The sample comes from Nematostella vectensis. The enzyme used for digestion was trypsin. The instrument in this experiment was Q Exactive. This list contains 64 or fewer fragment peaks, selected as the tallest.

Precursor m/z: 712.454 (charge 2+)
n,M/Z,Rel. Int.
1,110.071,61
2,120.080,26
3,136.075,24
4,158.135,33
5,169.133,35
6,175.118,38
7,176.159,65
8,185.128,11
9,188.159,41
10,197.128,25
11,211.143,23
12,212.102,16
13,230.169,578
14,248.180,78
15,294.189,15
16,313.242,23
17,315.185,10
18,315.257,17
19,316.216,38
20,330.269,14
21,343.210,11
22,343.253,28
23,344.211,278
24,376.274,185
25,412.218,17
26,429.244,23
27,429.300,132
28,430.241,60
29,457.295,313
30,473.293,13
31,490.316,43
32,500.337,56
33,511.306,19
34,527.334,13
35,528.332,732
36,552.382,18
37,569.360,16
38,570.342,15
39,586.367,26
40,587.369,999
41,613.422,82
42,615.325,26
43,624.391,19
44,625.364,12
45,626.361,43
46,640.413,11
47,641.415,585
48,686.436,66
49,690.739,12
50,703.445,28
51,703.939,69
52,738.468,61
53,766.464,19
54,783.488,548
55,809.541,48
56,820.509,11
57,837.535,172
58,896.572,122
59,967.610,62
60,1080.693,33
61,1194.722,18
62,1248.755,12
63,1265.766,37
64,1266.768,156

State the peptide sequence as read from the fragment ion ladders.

The 2+ precursor ion, m/z 712.454, has neutral mass 1422.893 Da.

From a start of water plus a proton (19.018), the y ions read from the C-terminal end:
y1 376.274: +357.256 = K(+229.16)
y2 490.316: +114.042 = N
y3 587.369: +97.053 = P
y4 686.436: +99.067 = V
y5 783.488: +97.052 = P
y6 896.572: +113.084 = L/I
y7 967.610: +71.038 = A
y8 1080.693: +113.083 = L/I
MH+ minus the last y ion: 343.21 = N with the terminal +229.16

b series from the N-terminal end, starting value H+ (1.007):
b1 344.211: +343.204 = N with the terminal +229.16
b2 457.295: +113.084 = L/I
b3 528.332: +71.037 = A
b4 641.415: +113.083 = L/I
b5 738.468: +97.053 = P
b6 837.535: +99.067 = V
End of the b ladder to MH+ - H2O: 568.36 = a gap (residues unknown)

Answer: the peptide is (+229.16)-NLALPVPNK(+229.16), with calculated mass 1422.896 Da. Telling L from I takes more than these masses.

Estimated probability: 0.99
Peak identities: PV-CO internal (169.133); LA internal (185.128); PV internal (197.128); LP internal (211.143); PN internal (212.102); cleaved tag (230.169); a1 (316.216); b1 (344.211); y1 (376.274); a2 (429.300); b2 (457.295); y2-NH3 (473.293); y2 (490.316); a3 (500.337); b3-NH3 (511.306); b3 (528.332); y3-H2O (569.360); y3-NH3 (570.342); y3 (587.369); a4 (613.422); b4-NH3 (624.391); b4 (641.415); y4 (686.436); precursor-H2O++ (703.445); precursor-NH3++ (703.939); b5 (738.468); y5-NH3 (766.464); y5 (783.488); a6 (809.541); b6-NH3 (820.509); b6 (837.535); y6 (896.572); y7 (967.610); y8 (1080.693)